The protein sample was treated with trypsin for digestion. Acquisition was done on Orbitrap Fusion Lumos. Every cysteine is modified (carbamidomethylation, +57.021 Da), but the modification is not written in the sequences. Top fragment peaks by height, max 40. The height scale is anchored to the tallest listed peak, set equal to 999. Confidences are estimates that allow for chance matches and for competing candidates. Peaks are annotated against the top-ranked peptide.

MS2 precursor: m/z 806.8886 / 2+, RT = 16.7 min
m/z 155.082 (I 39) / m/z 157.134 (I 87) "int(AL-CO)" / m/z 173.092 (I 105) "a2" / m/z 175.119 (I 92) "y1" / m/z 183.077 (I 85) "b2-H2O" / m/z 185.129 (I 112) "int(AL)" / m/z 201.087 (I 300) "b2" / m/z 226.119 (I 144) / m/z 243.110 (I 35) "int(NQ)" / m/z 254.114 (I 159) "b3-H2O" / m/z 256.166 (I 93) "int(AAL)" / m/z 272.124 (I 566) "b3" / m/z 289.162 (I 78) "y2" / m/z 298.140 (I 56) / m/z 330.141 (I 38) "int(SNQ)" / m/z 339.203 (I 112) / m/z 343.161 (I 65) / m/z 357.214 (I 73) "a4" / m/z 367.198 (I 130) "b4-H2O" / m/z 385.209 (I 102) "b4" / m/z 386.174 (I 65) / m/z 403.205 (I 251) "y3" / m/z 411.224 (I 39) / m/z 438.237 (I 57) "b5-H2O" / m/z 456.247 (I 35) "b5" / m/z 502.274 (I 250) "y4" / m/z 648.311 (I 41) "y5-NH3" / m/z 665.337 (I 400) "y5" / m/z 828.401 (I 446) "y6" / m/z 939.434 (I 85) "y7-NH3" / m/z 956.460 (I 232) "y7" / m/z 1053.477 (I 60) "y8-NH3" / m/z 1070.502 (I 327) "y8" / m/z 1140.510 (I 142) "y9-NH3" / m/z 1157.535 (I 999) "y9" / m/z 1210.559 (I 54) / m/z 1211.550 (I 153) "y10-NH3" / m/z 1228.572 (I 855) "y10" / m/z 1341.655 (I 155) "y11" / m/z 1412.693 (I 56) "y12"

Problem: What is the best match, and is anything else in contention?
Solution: EAALASNQYYVNNR
Match probability: 0.99